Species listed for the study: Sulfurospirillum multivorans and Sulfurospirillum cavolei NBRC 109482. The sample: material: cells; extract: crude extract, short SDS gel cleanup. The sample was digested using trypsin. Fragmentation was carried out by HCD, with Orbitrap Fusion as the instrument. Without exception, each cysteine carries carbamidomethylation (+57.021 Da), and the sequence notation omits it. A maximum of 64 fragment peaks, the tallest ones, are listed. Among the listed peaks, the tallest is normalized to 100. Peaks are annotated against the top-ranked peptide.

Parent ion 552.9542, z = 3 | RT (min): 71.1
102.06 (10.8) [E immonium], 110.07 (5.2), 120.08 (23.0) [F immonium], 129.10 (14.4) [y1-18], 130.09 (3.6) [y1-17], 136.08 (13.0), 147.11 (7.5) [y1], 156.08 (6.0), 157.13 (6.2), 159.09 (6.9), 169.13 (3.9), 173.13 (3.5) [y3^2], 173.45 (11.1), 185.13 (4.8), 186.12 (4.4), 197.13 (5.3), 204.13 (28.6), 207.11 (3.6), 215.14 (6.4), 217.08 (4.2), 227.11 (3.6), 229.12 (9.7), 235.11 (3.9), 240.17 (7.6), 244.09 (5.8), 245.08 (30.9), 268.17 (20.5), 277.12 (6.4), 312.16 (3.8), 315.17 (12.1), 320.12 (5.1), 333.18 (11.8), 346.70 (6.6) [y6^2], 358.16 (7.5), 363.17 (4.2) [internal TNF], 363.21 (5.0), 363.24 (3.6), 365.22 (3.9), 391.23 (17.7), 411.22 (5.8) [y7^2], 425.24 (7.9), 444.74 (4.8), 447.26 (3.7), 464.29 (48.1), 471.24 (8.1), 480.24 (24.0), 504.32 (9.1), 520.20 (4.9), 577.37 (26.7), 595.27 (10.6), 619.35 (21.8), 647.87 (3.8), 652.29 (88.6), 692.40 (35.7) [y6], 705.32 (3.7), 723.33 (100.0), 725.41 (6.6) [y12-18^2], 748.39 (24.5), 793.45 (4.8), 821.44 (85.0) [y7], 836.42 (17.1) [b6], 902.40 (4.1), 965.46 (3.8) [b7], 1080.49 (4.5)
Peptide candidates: {"[Acetyl]-M[Oxidation]RTNFKEIM[Oxidation]SVVK": "50%", "M[Oxidation]RTNFK[Acetyl]EIM[Oxidation]SVVK": "35%"}
Positional isomers that this scan does not fully resolve.
Species: Sulfurospirillum multivorans; Precursor neutral mass: 1655.841 Da